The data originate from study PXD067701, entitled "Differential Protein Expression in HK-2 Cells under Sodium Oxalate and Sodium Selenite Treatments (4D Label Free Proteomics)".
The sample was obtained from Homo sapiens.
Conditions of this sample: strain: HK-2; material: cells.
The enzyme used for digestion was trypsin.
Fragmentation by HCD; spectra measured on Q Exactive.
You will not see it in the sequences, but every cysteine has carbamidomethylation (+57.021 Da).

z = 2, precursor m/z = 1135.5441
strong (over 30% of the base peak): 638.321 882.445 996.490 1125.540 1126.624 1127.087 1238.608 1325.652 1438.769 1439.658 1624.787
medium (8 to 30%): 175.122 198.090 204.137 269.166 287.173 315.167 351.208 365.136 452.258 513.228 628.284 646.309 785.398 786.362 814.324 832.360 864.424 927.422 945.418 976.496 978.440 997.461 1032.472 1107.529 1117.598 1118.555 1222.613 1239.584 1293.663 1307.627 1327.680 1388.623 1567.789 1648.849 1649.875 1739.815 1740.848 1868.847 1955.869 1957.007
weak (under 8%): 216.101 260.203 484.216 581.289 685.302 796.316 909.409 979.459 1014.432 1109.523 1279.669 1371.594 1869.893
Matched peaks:
y2: 204.14
y3: 351.21
y4: 452.26
y5: 581.29
y6: 638.32
y7: 785.40
y8: 882.45
y9: 996.49
y10: 1125.54
y11: 1238.61
y12: 1325.65
y14: 1567.79
y15: 1624.79
y16: 1739.82
y17: 1868.85
y18: 1955.87
y18(2+): 978.44
b3: 216.10
b4: 315.17
b10: 945.42
b11: 1032.47
b14: 1388.62
y8-18: 864.42
y9-17: 979.46
y10-18: 1107.53
y12-18: 1307.63
b3-18: 198.09
b6-18: 513.23
b9-18: 814.32
b10-18: 927.42
b11-18: 1014.43
b14-17: 1371.59
a4: 287.17
Proposed peptides:
1. GTGVSEDGELSIENPFGETFGK (secure, 99%)
Matched intensity: 62% | Bond coverage: 17 of 21 | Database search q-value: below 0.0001 | Protein: Inner nuclear membrane protein Man1 (LEMD3, Q9Y2U8) | Position in protein: 497-518 | Taxon: Homo sapiens | Precursor neutral mass: 2269.074 Da | Residues whose order the peaks leave open: G1-G3, E9-L10, G21-K22